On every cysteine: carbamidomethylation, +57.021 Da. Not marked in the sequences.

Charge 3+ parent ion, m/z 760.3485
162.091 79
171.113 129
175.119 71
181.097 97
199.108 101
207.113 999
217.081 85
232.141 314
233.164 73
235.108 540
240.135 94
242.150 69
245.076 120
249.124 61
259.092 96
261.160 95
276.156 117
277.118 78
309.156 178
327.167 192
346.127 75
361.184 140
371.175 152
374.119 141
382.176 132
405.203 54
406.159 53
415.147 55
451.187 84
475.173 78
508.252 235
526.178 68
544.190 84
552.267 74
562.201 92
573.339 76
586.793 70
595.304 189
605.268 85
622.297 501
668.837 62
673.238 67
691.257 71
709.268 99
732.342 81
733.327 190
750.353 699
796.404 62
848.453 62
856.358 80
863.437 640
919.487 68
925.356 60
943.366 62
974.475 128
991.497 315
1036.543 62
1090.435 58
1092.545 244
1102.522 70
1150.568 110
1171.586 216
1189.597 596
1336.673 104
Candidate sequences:
1. SFFSTDEEFPTQLQNFEGR [confident, 99%]
Modified residues: none; Molecular formula: C102H143N25O35; Precursor mass error: +2.6 ppm; Neutral mass: 2278.024 Da
Fragment matches:
162.091 79 n/a
171.113 129 PT-CO internal
175.119 71 y1
181.097 97 y3²⁺
199.108 101 PT internal
207.113 999 a2
217.081 85 TD internal
232.141 314 y2
233.164 73 n/a
235.108 540 b2
240.135 94 n/a
242.150 69 QL internal
245.076 120 DE internal
249.124 61 EF-CO internal
259.092 96 EE internal
261.160 95 n/a
276.156 117 n/a
277.118 78 EF internal
309.156 178 PTQ-H2O internal
327.167 192 PTQ internal
346.127 75 TDE internal
361.184 140 y3
371.175 152 n/a
374.119 141 DEE internal
382.176 132 b3
405.203 54 n/a
406.159 53 EEF internal
415.147 55 n/a
451.187 84 n/a
475.173 78 n/a
508.252 235 y4
526.178 68 n/a
544.190 84 n/a
552.267 74 n/a
562.201 92 n/a
573.339 76 n/a
586.793 70 y10-NH3²⁺
595.304 189 y10²⁺
605.268 85 y5-NH3
622.297 501 y5
668.837 62 y11²⁺
673.238 67 n/a
691.257 71 n/a
709.268 99 n/a
732.342 81 y6-H2O
733.327 190 y6-NH3
750.353 699 y6
796.404 62 n/a
848.453 62 n/a
856.358 80 n/a
863.437 640 y7
919.487 68 n/a
925.356 60 b8-H2O
943.366 62 b8
974.475 128 y8-NH3
991.497 315 y8
1036.543 62 n/a
1090.435 58 b9
1092.545 244 y9
1102.522 70 n/a
1150.568 110 n/a
1171.586 216 y10-H2O
1189.597 596 y10
1336.673 104 y11

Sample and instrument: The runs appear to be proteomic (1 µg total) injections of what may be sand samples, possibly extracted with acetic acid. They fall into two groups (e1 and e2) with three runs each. The protein sample was treated with trypsin for digestion. Fragmentation was carried out by HCD.